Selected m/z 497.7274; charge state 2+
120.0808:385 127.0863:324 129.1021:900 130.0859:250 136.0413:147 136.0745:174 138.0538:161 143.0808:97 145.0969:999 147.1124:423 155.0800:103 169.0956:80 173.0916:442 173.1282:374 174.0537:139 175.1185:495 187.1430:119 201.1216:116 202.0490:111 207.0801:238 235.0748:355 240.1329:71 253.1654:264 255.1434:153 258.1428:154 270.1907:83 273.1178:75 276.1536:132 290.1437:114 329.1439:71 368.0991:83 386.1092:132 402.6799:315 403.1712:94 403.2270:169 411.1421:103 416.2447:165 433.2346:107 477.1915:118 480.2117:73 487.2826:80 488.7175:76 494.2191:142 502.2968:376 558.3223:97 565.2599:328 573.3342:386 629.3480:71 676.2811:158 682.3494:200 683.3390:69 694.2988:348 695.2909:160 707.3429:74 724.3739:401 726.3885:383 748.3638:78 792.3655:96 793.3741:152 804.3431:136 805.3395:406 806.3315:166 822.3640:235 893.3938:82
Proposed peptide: TAQEAW[+31.9898]EK (confidence 90%)
Modifications: dioxidation on W6 | Elemental formula: C42H63N11O17 | Precursor mass error: -0.1 ppm | Bond coverage: 7 of 7 | Stretches of unproven order: none
Annotation:
* 147.1124 = y1+
* 276.1536 = y2+
* 494.2191 = y3+
* 565.2599 = y4+
* 694.2988 = y5+
* 822.3640 = y6+
* 893.3938 = y7+
* 173.0916 = b2+
* 129.1021 = y1-H2O+
* 130.0859 = y1-NH3+
* 258.1428 = y2-H2O+
* 477.1915 = y3-NH3+
* 676.2811 = y5-H2O+
* 804.3431 = y6-H2O+
* 805.3395 = y6-NH3+
* 402.6799 = y6-H2O++
* 403.1712 = y6-NH3++
* 155.0800 = b2-H2O+
* 145.0969 = a2+
* 488.7175 = parent-H2O++
* 329.1439 = internal-AQE

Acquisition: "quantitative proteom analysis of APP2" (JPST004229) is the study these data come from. Sample origin: Arabidopsis thaliana. The sample was digested using trypsin. The peptide ions were fragmented by HCD; the mass spectrometer was Orbitrap Exploris 480.